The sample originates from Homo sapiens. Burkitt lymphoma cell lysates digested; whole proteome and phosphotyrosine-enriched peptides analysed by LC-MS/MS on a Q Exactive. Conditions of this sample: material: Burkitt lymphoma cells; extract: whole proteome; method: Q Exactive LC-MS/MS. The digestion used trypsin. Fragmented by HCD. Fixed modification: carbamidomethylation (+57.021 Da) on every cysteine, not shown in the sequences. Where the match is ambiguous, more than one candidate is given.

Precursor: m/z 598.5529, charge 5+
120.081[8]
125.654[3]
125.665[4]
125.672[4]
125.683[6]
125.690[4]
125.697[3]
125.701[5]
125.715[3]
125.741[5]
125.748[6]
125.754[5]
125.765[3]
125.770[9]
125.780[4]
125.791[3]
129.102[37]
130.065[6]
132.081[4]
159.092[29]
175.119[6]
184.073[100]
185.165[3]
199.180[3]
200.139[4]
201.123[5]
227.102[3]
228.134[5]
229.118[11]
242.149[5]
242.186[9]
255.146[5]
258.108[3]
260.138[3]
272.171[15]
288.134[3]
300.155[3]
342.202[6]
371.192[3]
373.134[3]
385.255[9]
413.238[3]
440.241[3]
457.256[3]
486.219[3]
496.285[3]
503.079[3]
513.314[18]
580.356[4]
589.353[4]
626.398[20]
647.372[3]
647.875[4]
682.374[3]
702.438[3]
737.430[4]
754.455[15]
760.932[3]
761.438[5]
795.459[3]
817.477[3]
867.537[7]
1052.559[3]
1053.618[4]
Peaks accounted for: y(1) +R = 175.119, y(2) +P = 272.171, y(3) +I = 385.255, y(4) +Q = 513.314, y(5) +L = 626.398, y(6) +Q = 754.455, y(7) +L = 867.537, y(8) +W = 1053.618, b(2) +LK = 242.186, b(11)^2+ = 647.372, b(13)^2+ +LN = 760.932, b(14)^2+ +L = 817.477, y(2)-NH3 = 255.146, y(4)-NH3 = 496.285, y(6)-NH3 = 737.430, VIE internal = 342.202, IEQ internal = 371.192, PEIKDV internal = 682.374, Imm-W = 159.092, b(11)^2+ M+1 = 647.875, b(13)^2+ M+1 = 761.438
Shortlist:
1. LKPEIKDVIEQLNLVTTWLQLQIPR with an M+1 precursor (90%)
PTMs: none; Calculated mass: 2986.7219 Da; Cleavages seen: 12 of 24; Protein: Proteasome activator complex subunit 1 (PSME1, Q06323); Residues: 117-141; Neutral mass: 2987.728 Da (M+1 peak)